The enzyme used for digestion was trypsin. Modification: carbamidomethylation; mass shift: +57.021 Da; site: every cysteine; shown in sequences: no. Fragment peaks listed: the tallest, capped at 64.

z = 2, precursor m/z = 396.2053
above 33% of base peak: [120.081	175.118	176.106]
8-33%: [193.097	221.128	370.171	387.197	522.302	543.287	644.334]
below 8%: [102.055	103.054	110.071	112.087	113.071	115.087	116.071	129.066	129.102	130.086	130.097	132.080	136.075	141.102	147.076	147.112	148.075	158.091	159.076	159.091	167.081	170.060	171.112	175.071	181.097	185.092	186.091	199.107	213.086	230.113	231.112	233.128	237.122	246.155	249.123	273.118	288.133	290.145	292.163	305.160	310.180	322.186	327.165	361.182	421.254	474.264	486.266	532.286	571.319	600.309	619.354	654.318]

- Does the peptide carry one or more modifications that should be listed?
  None to report.

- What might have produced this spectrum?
  FTGPVDR - high; or FTGVPDR - very low

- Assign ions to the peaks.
  112.087 immonium R-NH3; 120.081 immonium F; 158.091 y1-NH3; 159.076 int. TG; 175.118 y1; 221.128 a2; 231.112 b2-H2O; 249.123 b2; 273.118 y2-NH3; 288.133 b3-H2O; 290.145 y2; 387.197 parent-H2O 2+; 486.266 y4; 543.287 y5; 644.334 y6